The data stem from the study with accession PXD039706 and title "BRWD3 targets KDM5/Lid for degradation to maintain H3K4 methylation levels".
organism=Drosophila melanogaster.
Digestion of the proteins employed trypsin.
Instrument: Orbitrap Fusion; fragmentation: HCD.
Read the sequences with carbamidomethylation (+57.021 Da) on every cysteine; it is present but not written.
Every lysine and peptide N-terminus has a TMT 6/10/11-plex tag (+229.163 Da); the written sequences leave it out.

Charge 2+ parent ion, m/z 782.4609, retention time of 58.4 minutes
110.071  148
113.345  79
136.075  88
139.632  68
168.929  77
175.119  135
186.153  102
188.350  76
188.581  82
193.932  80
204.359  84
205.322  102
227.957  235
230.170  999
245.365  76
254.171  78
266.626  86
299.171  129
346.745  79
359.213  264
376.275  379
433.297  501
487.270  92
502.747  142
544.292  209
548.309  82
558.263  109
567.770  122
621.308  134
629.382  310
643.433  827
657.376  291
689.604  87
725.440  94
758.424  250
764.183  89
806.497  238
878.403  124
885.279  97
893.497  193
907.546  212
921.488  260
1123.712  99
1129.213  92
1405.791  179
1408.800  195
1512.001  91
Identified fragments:
376.275	y1 +K
433.297	y2 +G
643.433	y4 +PI
806.497	y5 +Y
907.546	y6 +T
359.213	b1 +E
487.270	b2 +Q
544.292	b3 +G
657.376	b4 +I
758.424	b5 +T
921.488	b6 +Y
629.382	a4
893.497	a6
299.171	internal QGI
136.075	imm Y
230.170	whole tag
First choice: EQGITYPIGK (very high)
Molecular formula: C66[13C]8H120N14[15N]2O20
Precursor mass error: -0.1 ppm
Intensity explained: 61%
Observed mass: 1562.907 Da
Stretches of unproven order: P7-I8